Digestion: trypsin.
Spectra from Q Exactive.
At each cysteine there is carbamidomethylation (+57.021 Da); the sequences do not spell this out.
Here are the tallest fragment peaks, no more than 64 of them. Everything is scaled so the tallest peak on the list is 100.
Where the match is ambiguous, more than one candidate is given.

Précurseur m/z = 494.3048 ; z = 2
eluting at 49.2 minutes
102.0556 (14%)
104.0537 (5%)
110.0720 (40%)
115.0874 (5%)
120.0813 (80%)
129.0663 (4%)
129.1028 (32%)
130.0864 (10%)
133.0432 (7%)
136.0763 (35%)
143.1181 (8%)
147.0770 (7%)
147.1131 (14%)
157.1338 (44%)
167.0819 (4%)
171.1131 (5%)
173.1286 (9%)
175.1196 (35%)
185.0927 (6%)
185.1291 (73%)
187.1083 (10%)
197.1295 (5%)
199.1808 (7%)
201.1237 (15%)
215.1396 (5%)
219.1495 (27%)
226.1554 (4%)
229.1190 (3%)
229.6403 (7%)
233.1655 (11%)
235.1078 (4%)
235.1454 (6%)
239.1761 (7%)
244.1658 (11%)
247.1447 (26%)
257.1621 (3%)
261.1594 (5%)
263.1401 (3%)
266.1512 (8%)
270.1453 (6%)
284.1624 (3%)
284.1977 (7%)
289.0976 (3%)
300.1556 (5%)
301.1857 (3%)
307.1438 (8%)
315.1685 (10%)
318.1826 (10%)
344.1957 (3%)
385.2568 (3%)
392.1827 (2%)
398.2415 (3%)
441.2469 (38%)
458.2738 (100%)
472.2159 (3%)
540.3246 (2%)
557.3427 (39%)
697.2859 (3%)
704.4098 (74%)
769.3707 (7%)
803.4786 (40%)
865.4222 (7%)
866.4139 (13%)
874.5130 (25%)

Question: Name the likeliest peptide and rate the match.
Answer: IAVFVPSVR - high, 99%

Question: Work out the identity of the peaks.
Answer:
* 120.0813 = immonium F
* 143.1181 = internal AV-CO
* 157.1338 = a2
* 167.0819 = internal PS-H2O
* 171.1131 = internal AV
* 175.1196 = y1
* 185.0927 = internal PS
* 185.1291 = b2
* 187.1083 = internal SV
* 197.1295 = internal VP
* 219.1495 = internal VF-CO
* 229.6403 = y4^2
* 247.1447 = internal VF
* 257.1621 = y2-NH3
* 266.1512 = internal VPS-H2O
* 284.1624 = internal VPS
* 284.1977 = b3
* 318.1826 = internal AVF
* 344.1957 = y3-NH3
* 441.2469 = y4-NH3
* 458.2738 = y4
* 557.3427 = y5
* 704.4098 = y6
* 803.4786 = y7
* 874.5130 = y8

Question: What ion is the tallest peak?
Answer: m/z 458.2738, ion y4, the last 4 residues (PSVR), charge 1+.

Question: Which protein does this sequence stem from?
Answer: Uncharacterized protein (HMPREF9195_02108, A0AA87NQF4, Treponema medium), residues 238 to 246.